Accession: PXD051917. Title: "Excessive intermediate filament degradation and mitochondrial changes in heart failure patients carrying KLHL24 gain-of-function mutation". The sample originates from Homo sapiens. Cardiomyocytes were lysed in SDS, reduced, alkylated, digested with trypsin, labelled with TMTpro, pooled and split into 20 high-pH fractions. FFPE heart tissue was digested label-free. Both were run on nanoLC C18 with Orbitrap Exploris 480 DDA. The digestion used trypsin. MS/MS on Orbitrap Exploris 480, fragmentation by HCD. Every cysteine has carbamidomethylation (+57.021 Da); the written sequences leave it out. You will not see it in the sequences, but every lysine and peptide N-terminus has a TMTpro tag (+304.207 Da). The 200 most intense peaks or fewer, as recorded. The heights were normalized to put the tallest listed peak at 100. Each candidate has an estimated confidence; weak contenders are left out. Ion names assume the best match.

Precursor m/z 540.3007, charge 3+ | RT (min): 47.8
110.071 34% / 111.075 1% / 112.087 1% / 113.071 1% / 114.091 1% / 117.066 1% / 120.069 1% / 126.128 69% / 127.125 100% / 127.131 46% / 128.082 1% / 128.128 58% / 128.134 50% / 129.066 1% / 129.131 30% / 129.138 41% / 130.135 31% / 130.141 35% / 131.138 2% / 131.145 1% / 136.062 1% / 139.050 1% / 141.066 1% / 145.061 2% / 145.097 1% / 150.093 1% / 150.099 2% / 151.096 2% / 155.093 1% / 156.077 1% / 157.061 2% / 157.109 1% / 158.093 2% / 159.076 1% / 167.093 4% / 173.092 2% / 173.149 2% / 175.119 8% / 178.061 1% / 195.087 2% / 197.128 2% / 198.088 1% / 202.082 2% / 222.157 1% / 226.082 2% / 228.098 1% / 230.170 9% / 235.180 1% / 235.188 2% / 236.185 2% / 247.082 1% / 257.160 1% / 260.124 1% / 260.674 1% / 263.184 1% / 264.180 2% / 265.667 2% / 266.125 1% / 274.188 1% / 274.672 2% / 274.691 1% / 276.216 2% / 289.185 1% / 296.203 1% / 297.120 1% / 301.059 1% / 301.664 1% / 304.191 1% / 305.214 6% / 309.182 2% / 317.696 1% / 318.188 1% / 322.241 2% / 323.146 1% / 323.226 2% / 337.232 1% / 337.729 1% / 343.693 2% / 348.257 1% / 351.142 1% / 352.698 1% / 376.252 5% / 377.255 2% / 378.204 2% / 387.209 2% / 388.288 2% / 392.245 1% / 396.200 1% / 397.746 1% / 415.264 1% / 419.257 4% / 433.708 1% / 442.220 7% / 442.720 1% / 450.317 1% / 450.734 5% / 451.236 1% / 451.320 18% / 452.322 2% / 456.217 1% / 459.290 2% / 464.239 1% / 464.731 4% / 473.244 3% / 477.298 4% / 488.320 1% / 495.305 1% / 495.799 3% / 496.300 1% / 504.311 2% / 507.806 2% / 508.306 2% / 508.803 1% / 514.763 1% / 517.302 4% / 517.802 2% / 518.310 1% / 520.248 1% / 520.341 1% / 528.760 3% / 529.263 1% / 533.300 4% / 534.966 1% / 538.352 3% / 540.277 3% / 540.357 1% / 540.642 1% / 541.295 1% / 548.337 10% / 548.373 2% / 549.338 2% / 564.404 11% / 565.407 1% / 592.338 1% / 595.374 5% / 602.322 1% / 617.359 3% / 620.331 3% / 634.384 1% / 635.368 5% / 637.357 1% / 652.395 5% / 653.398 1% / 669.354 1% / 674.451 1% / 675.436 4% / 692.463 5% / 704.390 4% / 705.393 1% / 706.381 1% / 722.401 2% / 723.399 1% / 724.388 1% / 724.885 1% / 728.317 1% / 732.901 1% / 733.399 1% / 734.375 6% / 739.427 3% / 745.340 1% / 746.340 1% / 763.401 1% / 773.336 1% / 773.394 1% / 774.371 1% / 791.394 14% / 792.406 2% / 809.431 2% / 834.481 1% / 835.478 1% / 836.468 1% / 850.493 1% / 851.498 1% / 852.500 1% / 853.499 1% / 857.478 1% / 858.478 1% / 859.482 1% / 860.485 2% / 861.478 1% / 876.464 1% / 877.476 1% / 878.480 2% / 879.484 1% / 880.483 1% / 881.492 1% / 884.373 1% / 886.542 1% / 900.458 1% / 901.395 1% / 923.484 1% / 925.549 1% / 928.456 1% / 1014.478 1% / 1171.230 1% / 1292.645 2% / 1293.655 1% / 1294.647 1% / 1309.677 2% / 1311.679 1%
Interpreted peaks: 127.125 [tag reporter], 126.128 [tag reporter], 128.128 [tag reporter], 128.134 [tag reporter], 127.131 [tag reporter], 129.138 [tag reporter], 130.141 [tag reporter], 130.135 [tag reporter], 129.131 [tag reporter], 451.320 [y1+], 548.337 [b3+], 305.214 [cleaved tag], 652.395 [y4+], 376.252 [b1+], 595.374 [y3+], 635.368 [b4+], 704.390 [b5-H2O+], 477.298 [b2+], 538.352 [y2+], 617.359 [b4-H2O+], 739.427 [y5+], 459.290 [b2-H2O+], 722.401 [b5+], 809.431 [b6+], 377.255 [b1+ isotope], 452.322 [y1+ isotope], 549.338 [b3+ isotope], 131.138 [tag reporter], 202.082 [internal SGG], 348.257 [a1+], 318.188 [y4-NH3++], 260.674 [y2-H2O++], 289.185 [y3-H2O++], 131.145 [tag reporter], 520.341 [a3+], 634.384 [y4-H2O+], 653.398 [y4+ isotope], 260.124 [internal TAS], 317.696 [y4-H2O++], 705.393 [b5-H2O+ isotope], 723.399 [b5+ isotope]
Ranked matches:
1. ATASSSASGGSK [0.99]
Mods: only the fixed ones | Formula: C54[13C]14H117N15[15N]4O25 | Calculated mass: 1617.8819 Da | Precursor error: -1.0 ppm | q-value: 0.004 | From protein: ATP-dependent RNA helicase SUPV3L1, mitochondrial (SUPV3L1, Q8IYB8) | Species: Homo sapiens | Observed mass: 1617.880 Da | Residues whose order the peaks leave open: none